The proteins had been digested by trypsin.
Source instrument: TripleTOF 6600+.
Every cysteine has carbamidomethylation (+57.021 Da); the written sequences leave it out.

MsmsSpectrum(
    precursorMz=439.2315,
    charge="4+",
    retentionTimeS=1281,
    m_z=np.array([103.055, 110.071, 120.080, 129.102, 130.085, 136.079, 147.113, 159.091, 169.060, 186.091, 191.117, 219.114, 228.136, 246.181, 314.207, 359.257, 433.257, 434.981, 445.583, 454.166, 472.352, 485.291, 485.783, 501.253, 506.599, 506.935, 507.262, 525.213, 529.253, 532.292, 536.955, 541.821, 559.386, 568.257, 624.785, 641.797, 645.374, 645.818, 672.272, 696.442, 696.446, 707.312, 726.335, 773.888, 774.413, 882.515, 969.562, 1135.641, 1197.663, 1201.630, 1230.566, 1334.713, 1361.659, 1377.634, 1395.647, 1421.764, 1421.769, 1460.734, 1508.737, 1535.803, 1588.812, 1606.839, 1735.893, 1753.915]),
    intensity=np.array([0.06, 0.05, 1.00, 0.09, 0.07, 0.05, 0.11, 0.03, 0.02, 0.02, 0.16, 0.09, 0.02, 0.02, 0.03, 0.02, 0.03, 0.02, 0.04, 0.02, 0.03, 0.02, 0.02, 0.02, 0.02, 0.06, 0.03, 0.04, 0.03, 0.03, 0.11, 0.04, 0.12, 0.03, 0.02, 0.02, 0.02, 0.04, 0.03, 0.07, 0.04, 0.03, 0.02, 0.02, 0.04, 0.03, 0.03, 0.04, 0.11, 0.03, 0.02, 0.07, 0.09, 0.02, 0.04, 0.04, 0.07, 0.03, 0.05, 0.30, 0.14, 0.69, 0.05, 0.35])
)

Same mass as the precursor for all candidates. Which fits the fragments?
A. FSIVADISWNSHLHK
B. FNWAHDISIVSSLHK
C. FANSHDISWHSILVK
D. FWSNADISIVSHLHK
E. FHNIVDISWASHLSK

FANSHDISWHSILVK, listed as C.

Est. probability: 99%
Fragment annotation:
Imm-H 110.071
Imm-F 120.080
y1-H2O 129.102
y1-NH3 130.085
y1 147.113
Imm-W 159.091
a2 191.117
b2 219.114
y2 246.181
SIL internal 314.207
y7-NH3 2+ 433.257
p-NH3 4+ 434.981
y11 3+ 445.583
NSHD internal 454.166
y4 472.352
y9 2+ 541.821
y5 559.386
b6 672.272
y6 696.442
y7 882.515
y8 969.562
y10 1197.663
y11 1334.713
b12-H2O 1377.634
b12 1395.647
y12 1421.764
b13 1508.737
y13 1535.803
y14-H2O 1588.812
y14 1606.839
p 1753.915